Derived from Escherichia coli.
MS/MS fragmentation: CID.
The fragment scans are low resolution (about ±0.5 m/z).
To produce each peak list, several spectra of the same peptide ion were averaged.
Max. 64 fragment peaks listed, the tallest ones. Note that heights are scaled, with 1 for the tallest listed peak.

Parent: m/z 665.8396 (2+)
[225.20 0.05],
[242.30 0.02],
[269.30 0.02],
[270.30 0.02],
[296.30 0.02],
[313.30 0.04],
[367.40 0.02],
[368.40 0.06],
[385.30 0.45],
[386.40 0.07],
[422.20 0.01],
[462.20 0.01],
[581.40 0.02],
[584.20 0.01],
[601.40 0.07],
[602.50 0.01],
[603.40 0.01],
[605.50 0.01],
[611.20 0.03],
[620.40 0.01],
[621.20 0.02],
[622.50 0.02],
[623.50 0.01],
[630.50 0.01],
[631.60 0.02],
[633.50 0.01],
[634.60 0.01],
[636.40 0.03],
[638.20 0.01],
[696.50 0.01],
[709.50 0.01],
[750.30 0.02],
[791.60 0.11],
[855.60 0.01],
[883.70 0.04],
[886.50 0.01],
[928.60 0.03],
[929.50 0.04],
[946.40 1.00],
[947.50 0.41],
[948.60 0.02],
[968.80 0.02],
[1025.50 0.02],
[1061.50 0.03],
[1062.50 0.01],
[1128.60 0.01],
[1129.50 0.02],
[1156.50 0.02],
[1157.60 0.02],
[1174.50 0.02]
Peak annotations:
750.30 → y7
946.40 → y9 +PV
1061.50 → y10 +D
385.30 → b3 +RID
1025.50 → b10
929.50 → y9-NH3
386.40 → b3 iso1
947.50 → y9 iso1
1062.50 → y10 iso1
Matches: {"RIDPVGAC(+57.02)VGMR": "confident"}
Calculated mass: 1329.6646 Da
From protein: Transcription termination/antitermination protein NusA (nusA, P0AFF6)
Residues: 244-255
Organism: Escherichia coli
Order not shown by the fragments: R1-I2, P4-V5, G6-G10, M11-R12